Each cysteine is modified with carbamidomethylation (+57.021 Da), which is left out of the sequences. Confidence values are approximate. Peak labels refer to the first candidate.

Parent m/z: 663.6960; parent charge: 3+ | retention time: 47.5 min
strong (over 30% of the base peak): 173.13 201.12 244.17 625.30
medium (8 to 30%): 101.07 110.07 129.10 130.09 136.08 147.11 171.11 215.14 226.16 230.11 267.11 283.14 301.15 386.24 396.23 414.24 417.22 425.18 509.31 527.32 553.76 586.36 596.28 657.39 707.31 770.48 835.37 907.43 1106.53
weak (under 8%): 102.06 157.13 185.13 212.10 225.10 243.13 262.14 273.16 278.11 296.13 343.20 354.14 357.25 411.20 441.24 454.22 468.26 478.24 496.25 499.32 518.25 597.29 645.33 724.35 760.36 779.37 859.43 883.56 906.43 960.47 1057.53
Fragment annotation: 147.11 y1 +K, 244.17 y2 +P, 357.25 y3 +I, 586.36 y6 +TGA, 657.39 y7 +A, 770.48 y8 +L, 883.56 y9 +L, 201.12 b2 +SI, 496.25 b5 +ASH, 625.30 b6 +E, 779.37 b8 +PG, 907.43 b9 +Q, 454.22 b9++, 518.25 b10++ +Q, 1106.53 b11 +A, 553.76 b11++, 129.10 y1-H2O, 130.09 y1-NH3, 226.16 y2-H2O, 478.24 b5-H2O, 173.13 a2, 468.26 a5, 157.13 internal-IA-CO, 185.13 internal-IA, 212.10 internal-ATG-H2O, 225.10 internal-SH, 230.11 internal-ATG, 267.11 internal-HE, 283.14 internal-PGQ, 296.13 internal-ASH, 301.15 internal-ATGA, 343.20 internal-LATG, 354.14 internal-SHE, 411.20 internal-PGQQ, 425.18 internal-ASHE, 441.24 internal-QQAL, 101.07 immonium Q, 102.06 immonium E, 110.07 immonium H
ID: SIASHEPGQQALLATGAIPK 0.99
Mods: none; Elemental formula: C87H145N25O28; Monoisotopic mass: 1988.0691 Da; Matched intensity: 72%; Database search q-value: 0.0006; Observed mass: 1988.066 Da

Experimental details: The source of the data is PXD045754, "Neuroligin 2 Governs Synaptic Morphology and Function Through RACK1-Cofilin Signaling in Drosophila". The material is from Drosophila melanogaster. The study asks how Drosophila Neuroligin 2 (DNlg2) controls F-actin assembly at the neuromuscular junction. Mass spectrometry was used to find DNlg2-interacting proteins. One experiment used GFP-Trap pull-down of EGFP-tagged DNlg2 against a GFP-only control. The other used GST pull-downs of the extracellular and intracellular DNlg2 fragments incubated with adult fly head lysate. Experimental condition: extract: affinity pull-down. Protein digestion was performed with trypsin. Instrument: Q Exactive, HCD.